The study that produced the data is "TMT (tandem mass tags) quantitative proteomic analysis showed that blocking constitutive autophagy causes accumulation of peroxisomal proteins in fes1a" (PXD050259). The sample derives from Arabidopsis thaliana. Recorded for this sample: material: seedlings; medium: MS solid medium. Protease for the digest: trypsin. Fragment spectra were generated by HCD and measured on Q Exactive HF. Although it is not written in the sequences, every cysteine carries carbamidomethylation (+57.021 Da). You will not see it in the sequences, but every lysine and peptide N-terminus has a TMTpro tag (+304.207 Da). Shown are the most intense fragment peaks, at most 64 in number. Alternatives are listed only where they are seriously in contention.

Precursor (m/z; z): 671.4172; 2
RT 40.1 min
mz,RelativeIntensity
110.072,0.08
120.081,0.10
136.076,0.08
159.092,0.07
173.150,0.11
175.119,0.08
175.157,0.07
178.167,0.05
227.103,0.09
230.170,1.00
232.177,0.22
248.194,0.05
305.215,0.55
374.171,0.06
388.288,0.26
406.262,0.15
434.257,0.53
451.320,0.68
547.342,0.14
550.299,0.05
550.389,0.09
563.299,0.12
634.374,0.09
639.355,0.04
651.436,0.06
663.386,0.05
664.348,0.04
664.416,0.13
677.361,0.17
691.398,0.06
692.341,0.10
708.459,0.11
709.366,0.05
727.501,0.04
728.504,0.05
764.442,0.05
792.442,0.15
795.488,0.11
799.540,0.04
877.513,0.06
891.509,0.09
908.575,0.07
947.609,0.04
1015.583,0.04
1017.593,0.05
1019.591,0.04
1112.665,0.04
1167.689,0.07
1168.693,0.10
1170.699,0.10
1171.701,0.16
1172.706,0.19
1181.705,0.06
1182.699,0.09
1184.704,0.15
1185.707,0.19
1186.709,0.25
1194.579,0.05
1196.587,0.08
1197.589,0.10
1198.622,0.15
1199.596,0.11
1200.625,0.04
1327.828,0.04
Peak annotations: y1 +K = 451.32, y2 +V = 550.39, y3 +T = 651.44, y4 +G = 708.46, y5 +S = 795.49, y6 +L = 908.58, b1 +E = 434.26, b2 +L = 547.34, b3 +S = 634.37, b4 +G = 691.40, b5 +T = 792.44, b6 +V = 891.51, a1 = 406.26, tag ion = 305.22
Proposed peptide: ELSGTVK
Confidence: almost certain
Modified residues: only the fixed ones
Molecular formula: C47[13C]14H106N10[15N]4O18
Calculated mass: 1340.8161 Da
Precursor error: +2.8 ppm
Matched intensity: 34%
Bonds covered: 6 of 6
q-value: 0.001
Taxon: Arabidopsis thaliana
Precursor neutral mass: 1340.820 Da
Residues the ladder does not order: none